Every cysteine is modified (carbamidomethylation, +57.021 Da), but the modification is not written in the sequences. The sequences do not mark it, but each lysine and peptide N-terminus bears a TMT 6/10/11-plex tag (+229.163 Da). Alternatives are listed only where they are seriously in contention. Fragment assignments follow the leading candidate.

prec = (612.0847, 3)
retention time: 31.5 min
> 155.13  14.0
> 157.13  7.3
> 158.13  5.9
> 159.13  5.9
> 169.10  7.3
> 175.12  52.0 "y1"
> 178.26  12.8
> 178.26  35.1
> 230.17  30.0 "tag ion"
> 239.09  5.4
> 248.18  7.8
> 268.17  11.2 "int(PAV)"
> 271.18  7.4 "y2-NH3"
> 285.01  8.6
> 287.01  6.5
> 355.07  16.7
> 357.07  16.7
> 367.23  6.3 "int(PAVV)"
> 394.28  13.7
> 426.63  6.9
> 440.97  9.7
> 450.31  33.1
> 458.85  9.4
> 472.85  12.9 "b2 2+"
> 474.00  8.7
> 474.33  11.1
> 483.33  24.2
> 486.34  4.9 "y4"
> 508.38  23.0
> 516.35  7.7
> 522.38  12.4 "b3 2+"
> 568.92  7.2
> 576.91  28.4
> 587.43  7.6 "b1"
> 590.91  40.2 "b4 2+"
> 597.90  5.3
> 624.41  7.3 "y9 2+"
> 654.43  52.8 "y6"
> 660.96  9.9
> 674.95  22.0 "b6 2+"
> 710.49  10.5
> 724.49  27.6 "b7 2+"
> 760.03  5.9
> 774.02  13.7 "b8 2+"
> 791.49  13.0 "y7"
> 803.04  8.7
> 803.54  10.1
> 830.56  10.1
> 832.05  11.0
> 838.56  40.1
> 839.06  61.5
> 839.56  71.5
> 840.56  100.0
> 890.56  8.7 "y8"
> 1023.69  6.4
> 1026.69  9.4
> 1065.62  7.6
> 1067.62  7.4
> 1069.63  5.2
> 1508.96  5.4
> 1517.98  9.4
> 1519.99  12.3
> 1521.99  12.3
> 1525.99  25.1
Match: KKVHPAVVIR (firm, 99%)
Mods: only the fixed ones; Chemical formula: C77[13C]12H155N20[15N]3O17; Monoisotopic mass: 1833.2285 Da; Mass error: +2.1 ppm; Precursor neutral mass: 1833.232 Da; Order taken from the database: P5-A6

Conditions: Species sampled: Cricetulus griseus. Sample details: tmt channels: CHO-K1-IgG cells, CHL-YN-IgG cells, lung tissue (triplicates); fraction: 23. For digestion, trypsin was used. Fragmentation was carried out by HCD, with Orbitrap Fusion Lumos as the instrument.